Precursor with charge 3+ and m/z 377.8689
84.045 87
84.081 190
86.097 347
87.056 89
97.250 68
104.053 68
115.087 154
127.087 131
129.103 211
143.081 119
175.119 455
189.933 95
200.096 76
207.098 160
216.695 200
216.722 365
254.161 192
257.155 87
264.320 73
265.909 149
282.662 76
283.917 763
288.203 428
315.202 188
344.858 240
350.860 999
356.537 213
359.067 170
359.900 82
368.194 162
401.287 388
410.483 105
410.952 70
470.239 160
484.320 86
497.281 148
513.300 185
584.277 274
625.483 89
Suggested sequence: RPSENM[+15.9949]LIR
Conf.: 0.99
Mods: oxidation on M6; Theoretical neutral mass: 1130.5866 Da; Mass error: -1.5 ppm; Taxon: Mus musculus; Observed mass: 1130.585 Da; Stretches of unproven order: R1-P2, S3-E4
Fragment matches:
84.045 87 immonium E-H2O
84.081 190 unknown
86.097 347 immonium L/I
87.056 89 immonium N
97.250 68 unknown
104.053 68 immonium M
115.087 154 unknown
127.087 131 unknown
129.103 211 unknown
143.081 119 unknown
175.119 455 y1+
189.933 95 unknown
200.096 76 unknown
207.098 160 unknown
216.695 200 unknown
216.722 365 unknown
254.161 192 b2+
257.155 87 unknown
264.320 73 unknown
265.909 149 unknown
282.662 76 unknown
283.917 763 unknown
288.203 428 y2+
315.202 188 unknown
344.858 240 unknown
350.860 999 unknown
356.537 213 precursor-CH4SO+++
359.067 170 unknown
359.900 82 unknown
368.194 162 unknown
401.287 388 y3+
410.483 105 unknown
410.952 70 unknown
470.239 160 b4+
484.320 86 unknown
497.281 148 unknown
513.300 185 unknown
584.277 274 b5+
625.483 89 unknown

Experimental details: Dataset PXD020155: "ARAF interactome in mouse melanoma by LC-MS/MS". Sample from Mus musculus. Recorded for this sample: strain: NRAS-mutated mouse melanoma cells; material: cultured melanoma cells; medium: HAM F-12 with 10% fetal bovine serum; extract: anti-ARAF immunoprecipitation, on-bead tryptic digest. Enzymatic digestion was performed using trypsin. The fragmentation method was HCD, and the measurements were made on Q Exactive HF-X.